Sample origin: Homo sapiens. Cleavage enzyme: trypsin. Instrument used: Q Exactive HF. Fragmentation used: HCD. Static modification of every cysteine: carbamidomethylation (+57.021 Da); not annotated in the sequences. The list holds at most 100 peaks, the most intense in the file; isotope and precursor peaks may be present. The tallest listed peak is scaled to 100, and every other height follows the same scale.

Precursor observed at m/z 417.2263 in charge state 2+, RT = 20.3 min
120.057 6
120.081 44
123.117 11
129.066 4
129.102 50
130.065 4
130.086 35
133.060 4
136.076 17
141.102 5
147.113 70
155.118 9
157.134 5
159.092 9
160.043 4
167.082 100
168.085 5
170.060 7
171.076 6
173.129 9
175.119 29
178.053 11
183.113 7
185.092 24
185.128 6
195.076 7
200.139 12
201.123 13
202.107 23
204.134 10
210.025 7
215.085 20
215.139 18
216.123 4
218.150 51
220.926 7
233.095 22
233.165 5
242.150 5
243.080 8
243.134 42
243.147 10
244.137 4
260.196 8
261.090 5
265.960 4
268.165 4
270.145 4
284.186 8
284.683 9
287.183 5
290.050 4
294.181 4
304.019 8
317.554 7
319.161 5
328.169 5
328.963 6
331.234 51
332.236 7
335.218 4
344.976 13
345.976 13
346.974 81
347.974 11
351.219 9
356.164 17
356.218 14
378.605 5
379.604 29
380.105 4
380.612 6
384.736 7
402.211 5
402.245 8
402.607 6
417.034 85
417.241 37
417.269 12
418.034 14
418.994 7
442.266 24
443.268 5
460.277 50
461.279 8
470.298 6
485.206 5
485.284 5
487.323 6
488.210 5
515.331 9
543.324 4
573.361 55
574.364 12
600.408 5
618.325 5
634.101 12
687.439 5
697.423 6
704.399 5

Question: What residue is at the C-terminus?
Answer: K, lysine.

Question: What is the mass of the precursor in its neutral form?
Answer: Take the m/z, subtract 1.00728, multiply what remains by 2, and you get 832.438 Da.

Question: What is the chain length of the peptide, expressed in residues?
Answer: Peptide length = 7 residues.

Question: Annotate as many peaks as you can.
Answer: 147.113 -> y1 | 218.150 -> y2 | 331.234 -> y3 | 460.277 -> y4 | 573.361 -> y5 | 287.183 -> y5++ | 704.399 -> y6 | 261.090 -> b2 | 129.102 -> y1-H2O | 130.086 -> y1-NH3 | 200.139 -> y2-H2O | 201.123 -> y2-NH3 | 442.266 -> y4-H2O | 243.080 -> b2-H2O | 356.164 -> b3-H2O | 485.206 -> b4-H2O | 233.095 -> a2 | 356.218 -> internal-LEL | 332.236 -> y3 M+1 | 443.268 -> y4-H2O M+1 | 461.279 -> y4 M+1 | 574.364 -> y5 M+1

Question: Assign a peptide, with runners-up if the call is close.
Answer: EMLELAK [near certain]

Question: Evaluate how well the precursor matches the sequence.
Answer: The calculated m/z equals 417.2255; accordingly, the error equals +1.9 ppm.